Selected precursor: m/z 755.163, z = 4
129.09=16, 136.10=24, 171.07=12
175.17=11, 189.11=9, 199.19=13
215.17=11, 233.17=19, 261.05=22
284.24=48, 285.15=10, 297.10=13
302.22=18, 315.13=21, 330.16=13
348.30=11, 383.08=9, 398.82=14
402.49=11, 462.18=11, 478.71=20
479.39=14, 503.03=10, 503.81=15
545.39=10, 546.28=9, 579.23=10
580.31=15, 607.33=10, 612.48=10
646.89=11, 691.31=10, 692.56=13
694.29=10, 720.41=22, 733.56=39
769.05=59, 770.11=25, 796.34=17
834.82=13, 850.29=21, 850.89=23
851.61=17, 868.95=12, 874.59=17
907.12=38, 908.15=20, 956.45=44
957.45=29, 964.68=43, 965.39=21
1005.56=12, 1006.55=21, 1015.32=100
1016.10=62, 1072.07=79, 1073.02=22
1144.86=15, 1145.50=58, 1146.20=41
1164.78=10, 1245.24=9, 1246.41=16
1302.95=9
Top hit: STLINSLFLTDLYPERVVPGAADKIER 99%
Mods: none
Molecular formula: C136H221N35O42
Calculated mass: 3016.6233 Da
Explained intensity: 46%
Backbone bonds with an ion: 14 of 26
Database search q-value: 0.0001
Observed mass: 3016.623 Da
Annotation:
ion	m/z
y1	175.17
y4	545.39
y9	956.45
y13²⁺	720.41
y14²⁺	769.05
y15²⁺	850.89
y16²⁺	907.12
y17²⁺	964.68
y18²⁺	1015.32
y19²⁺	1072.07
y20²⁺	1145.50
y22²⁺	1245.24
b2	189.11
b3	302.22
b2-H2O	171.07
b3-H2O	284.24
imm Y	136.10
y9+i	957.45

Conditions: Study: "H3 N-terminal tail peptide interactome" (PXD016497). The biological material was derived from Xenopus laevis. Experimental condition: material: egg extract; extract: biotinylated H3.3 N-terminal tail peptide pull-down, streptavidin beads. enzyme=trypsin. The instrument in this experiment was Orbitrap Fusion; ions were fragmented by HCD. Fragments were measured at unit resolution, so match them within 0.5 m/z.